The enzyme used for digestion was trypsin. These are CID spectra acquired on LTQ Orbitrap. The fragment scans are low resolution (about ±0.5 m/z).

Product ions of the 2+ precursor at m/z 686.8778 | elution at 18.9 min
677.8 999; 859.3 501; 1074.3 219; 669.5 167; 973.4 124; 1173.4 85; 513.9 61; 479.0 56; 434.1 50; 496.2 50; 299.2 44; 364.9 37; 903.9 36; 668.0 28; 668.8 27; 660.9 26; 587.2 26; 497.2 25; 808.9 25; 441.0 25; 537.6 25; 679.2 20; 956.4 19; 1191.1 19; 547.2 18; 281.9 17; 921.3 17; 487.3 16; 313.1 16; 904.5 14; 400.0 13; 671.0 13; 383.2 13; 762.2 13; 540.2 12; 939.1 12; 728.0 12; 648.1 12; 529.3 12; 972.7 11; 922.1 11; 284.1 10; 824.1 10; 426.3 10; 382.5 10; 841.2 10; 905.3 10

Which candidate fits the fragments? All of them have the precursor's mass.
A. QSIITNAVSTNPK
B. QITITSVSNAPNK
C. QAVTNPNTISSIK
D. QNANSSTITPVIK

QAVTNPNTISSIK, labeled C.

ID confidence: confident, 99%
Fragment annotation:
434.1 y4+
859.3 y8+
973.4 y9+
1074.3 y10+
537.6 y10++
1173.4 y11+
587.2 y11++
299.2 b3+
513.9 b5+
496.2 b5-H2O+
677.8 prec-H2O++